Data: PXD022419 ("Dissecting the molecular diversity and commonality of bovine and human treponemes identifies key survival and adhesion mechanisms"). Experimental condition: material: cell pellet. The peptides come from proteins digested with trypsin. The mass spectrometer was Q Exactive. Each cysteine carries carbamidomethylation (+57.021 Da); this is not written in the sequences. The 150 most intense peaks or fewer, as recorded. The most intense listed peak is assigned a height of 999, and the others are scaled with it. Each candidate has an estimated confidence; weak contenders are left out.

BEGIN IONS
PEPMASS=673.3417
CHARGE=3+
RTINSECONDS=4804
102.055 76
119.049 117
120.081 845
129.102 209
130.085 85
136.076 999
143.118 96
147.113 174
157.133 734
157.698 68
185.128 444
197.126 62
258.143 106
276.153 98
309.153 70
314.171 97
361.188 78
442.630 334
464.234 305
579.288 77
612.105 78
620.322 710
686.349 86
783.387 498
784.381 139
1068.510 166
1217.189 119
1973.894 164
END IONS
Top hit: ALEYLNFVADVYGVSTEK - 0.90
PTMs: none | Calculated mass: 2017.0044 Da | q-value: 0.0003 | Source protein: ABC transporter domain-containing protein (HMPREF9195_01920, A0AA87TEG0) | Precursor neutral mass: 2017.003 Da | Residues the ladder does not order: A1-L2, Y4-V8, A9-V11, G13-V14, S15-T16
Peak annotations: {"136.08": "immonium Y", "120.08": "immonium F", "157.13": "a2+", "620.32": "y6+", "783.39": "y7+", "185.13": "b2+", "464.23": "y4+", "129.10": "y1-H2O+", "147.11": "y1+", "1068.51": "y10+", "258.14": "y2-H2O+", "276.15": "y2+", "314.17": "b3+", "686.35": "b6-H2O+", "130.09": "y1-NH3+", "361.19": "internal NFV", "102.06": "immonium E"}